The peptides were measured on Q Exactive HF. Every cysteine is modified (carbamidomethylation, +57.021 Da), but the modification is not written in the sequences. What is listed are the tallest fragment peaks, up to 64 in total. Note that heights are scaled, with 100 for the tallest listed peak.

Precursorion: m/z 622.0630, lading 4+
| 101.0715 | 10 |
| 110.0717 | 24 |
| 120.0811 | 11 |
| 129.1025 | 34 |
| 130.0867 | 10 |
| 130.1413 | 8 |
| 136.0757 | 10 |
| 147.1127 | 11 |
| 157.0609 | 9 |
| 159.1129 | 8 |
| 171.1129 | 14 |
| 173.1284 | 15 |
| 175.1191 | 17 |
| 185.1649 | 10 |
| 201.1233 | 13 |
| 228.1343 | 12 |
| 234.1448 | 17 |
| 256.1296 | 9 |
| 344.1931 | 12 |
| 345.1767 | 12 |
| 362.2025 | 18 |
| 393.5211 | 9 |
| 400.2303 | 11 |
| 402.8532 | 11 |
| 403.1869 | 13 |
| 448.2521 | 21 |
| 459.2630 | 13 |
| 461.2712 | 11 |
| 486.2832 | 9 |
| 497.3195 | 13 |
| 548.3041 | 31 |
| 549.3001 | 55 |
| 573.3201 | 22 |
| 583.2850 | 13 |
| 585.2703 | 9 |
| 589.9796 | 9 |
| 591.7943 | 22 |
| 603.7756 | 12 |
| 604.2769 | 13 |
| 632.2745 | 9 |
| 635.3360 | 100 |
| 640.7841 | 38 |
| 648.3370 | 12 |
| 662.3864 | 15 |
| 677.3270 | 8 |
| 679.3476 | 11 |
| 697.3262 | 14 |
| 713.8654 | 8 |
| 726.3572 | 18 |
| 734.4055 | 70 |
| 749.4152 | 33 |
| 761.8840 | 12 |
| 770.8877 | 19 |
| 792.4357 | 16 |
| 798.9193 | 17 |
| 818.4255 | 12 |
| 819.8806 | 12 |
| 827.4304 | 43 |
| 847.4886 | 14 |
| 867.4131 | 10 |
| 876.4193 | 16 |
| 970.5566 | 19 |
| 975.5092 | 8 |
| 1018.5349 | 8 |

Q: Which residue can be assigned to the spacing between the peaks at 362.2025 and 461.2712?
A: Spacing 99.0687 -> valine (V), residue mass 99.0684.

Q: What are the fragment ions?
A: 147.1127 y1 +K | 234.1448 y2 +S | 362.2025 y3 +Q | 461.2712 y4 +V | 548.3041 y5 +S | 635.3360 y6 +S | 734.4055 y7 +V | 847.4886 y8 +I | 400.2303 b4 | 640.7841 b11^2 | 697.3262 b12^2 +I | 819.8806 b15^2 +SSA | 876.4193 b16^2 +I | 129.1025 y1-H2O | 130.0867 y1-NH3 | 344.1931 y3-H2O | 345.1767 y3-NH3 | 726.3572 b7-H3PO4 | 591.7943 b11-H3PO4^2 | 632.2745 b11-NH3^2 | 648.3370 b12-H3PO4^2 | 770.8877 b15-H3PO4^2 | 827.4304 b16-H3PO4^2 | 867.4131 b16-H2O^2 | 173.1284 internal IS-CO | 201.1233 internal IS | 228.1343 internal VQ | 101.0715 Imm-Q

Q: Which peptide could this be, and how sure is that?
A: SRGVS[+79.9663]QEKEAQISSAIVSSVQSK, 0.95; else S[+79.9663]RGVSQEKEAQISSAIVSSVQSK, 0.05
The fragments leave the site open.

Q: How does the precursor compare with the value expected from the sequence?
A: The m/z calculates to 622.0628, so the error is +0.3 ppm.

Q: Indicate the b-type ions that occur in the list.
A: b4, b11, b12, b15 and b16.

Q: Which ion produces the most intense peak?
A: The peak at m/z 635.3360 is the ion y6, which here means the last 6 residues (SSVQSK), charge 1+.